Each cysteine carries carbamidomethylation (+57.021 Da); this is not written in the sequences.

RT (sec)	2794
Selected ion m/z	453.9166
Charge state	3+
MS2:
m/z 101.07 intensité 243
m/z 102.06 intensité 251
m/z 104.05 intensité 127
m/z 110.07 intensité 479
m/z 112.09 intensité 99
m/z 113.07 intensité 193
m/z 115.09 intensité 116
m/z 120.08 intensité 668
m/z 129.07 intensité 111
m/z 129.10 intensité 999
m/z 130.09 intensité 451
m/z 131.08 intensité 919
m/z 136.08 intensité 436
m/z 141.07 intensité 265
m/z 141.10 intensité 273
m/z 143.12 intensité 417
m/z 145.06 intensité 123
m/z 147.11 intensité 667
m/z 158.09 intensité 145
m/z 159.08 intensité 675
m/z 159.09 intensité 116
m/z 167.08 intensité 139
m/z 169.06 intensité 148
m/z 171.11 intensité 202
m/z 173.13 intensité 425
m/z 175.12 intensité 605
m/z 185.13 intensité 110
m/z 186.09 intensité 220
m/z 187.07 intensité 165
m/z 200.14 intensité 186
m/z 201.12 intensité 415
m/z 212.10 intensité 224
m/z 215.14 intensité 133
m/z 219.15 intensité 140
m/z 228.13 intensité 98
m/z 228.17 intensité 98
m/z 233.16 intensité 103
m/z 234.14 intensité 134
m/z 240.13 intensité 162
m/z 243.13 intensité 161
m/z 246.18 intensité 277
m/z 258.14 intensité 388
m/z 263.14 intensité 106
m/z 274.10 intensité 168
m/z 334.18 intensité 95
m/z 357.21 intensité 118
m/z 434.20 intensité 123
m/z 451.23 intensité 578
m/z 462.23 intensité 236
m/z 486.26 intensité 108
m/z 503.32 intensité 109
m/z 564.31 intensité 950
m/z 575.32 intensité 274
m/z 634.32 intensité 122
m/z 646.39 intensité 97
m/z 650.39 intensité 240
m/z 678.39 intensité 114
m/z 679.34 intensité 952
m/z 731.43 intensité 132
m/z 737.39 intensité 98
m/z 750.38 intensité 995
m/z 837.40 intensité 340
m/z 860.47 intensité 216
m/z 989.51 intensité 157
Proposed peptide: ISGLEEEVKEVK
Match confidence: secure, 99%
Other possibilities: n/a
Modified residues: none
Bonds covered: 8 of 11
Protein: Rho-associated protein kinase 2 (rock2b, A0A8C4H4Z3)
Residues: 641-652
Protein's organism: Dicentrarchus labrax
Measured neutral mass: 1358.728 Da
Assignments:
102.06: imm. E
129.10: y1-H2O
130.09: y1-NH3
147.11: y1
173.13: a2
201.12: b2
228.17: y2-H2O
240.13: b3-H2O
246.18: y2
258.14: b3
357.21: y3-H2O
486.26: y8-H2O++
503.32: y4
731.43: y6
860.47: y7
989.51: y8
Probably co-isolated: ASADLFER (2+), giving b2 159.08, y1 175.12, y3 451.23, y4 564.31, y5 679.34, y6 750.38, y7 837.40

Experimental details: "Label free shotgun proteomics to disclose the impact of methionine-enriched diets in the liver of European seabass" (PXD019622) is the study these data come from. The sample was obtained from Dicentrarchus labrax. Conditions of this sample: material: liver; time: 85 days of feeding. The digest was prepared with trypsin. The instrument in this experiment was Q Exactive.